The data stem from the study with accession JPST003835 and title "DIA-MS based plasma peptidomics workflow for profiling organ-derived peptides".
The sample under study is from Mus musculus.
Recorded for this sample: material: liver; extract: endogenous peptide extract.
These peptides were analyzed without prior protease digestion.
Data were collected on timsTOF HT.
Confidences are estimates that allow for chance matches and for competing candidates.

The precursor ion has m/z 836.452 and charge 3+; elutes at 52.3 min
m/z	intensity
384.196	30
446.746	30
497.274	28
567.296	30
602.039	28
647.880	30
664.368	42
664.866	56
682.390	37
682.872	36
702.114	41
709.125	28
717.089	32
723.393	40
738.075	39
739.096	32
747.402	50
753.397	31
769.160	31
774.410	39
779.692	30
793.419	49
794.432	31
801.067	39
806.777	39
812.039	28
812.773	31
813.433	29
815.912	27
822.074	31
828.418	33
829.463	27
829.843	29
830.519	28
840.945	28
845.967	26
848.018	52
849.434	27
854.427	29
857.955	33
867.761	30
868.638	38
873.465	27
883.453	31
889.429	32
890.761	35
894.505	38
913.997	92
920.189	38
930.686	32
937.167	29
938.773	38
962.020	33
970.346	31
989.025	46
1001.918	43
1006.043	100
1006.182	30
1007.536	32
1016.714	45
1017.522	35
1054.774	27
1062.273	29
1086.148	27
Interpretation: APSQLALFSVSDKTGLVEFARSLA 90%
Modifications: none
Calculated mass: 2506.3431 Da
Share of listed intensity explained: 22%
Backbone bonds with an ion: 8 of 23
Source protein: Bifunctional purine biosynthesis protein ATIC (Atic, Q9CWJ9)
Protein positions: 2-25
Measured neutral mass: 2506.334 Da
Order not shown by the fragments: P2-L5, A6-L7, F8-V10, S11-T14, G15-L16, F19-A24
Peak assignments: 446.746 (y8²⁺); 497.274 (b5); 664.368 (y6); 723.393 (b14²⁺); 747.402 (y14²⁺); 793.419 (y7); 812.773 (y23³⁺); 913.997 (y17²⁺); 962.020 (y18-NH3²⁺); 1006.043 (y19²⁺)